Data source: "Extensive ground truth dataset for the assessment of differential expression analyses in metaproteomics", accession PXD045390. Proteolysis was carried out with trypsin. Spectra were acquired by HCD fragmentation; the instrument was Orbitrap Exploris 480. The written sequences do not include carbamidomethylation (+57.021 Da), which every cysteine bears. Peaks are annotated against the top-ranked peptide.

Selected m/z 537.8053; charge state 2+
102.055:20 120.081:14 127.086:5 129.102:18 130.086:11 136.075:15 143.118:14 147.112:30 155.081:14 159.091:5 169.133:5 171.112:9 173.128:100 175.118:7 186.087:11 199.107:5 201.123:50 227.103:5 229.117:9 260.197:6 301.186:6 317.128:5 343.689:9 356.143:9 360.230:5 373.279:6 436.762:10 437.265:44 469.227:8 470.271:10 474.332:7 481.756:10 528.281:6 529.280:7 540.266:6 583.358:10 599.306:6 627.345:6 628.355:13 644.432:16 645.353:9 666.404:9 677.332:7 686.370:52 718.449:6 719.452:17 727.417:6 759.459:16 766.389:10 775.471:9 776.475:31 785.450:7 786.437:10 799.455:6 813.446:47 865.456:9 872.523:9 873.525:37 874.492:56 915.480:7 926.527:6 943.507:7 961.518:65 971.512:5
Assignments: 147.112 (y1 +K); 260.197 (y2 +L); 373.279 (y3 +L); 474.332 (y4 +T); 644.432 (y6 +GL); 759.459 (y7 +D); 874.492 (y8 +D); 961.518 (y9 +S); 201.123 (b2 +LS); 129.102 (y1-H2O); 130.086 (y1-NH3); 943.507 (y9-H2O); 173.128 (a2)
Assignment: LSDDGLTLLK
Confidence: almost certain, 99%
Modified residues: none
Explained intensity: 39%
Bonds covered: 8 of 9
Observed mass: 1073.596 Da
Probable co-eluting peptide: AREILTELPEELAK (3+), giving 470.271 (b4); 583.358 (b5); 686.370 (y6); 799.455 (y7); 813.446 (b7); 926.527 (b8)